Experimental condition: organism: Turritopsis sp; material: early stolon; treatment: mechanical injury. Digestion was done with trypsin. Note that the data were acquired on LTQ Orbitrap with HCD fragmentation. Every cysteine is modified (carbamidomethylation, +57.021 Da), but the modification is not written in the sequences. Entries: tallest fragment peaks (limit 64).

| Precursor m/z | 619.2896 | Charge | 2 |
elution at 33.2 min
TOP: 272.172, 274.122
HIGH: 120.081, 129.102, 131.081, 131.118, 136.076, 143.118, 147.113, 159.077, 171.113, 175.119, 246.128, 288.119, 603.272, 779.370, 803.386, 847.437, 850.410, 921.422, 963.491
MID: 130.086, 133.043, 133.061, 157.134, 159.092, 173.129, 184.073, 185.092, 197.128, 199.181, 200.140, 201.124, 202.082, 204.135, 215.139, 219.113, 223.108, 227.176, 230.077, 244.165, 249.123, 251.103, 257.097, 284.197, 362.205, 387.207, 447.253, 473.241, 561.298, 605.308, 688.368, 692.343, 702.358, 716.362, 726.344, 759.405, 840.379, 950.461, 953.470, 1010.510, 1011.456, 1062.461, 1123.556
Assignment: SAEFSISEDPR (confident, 99%)
PTMs: none; Elemental formula: C52H80N14O21; Calculated monoisotopic mass: 1236.5622 Da; Precursor mass error: +1.9 ppm; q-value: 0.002; Observed mass: 1236.565 Da; Termini: one end was not made by the enzyme; Residues whose order the peaks leave open: S1-A2, S7-D9
Marked peaks: 120.081 (Imm-F) | 131.081 (a2) | 159.077 (b2) | 175.119 (y1) | 272.172 (y2) | 288.119 (b3) | 603.272 (y5) | 716.362 (y6) | 803.386 (y7) | 950.461 (y8) | 1062.461 (y9-NH3)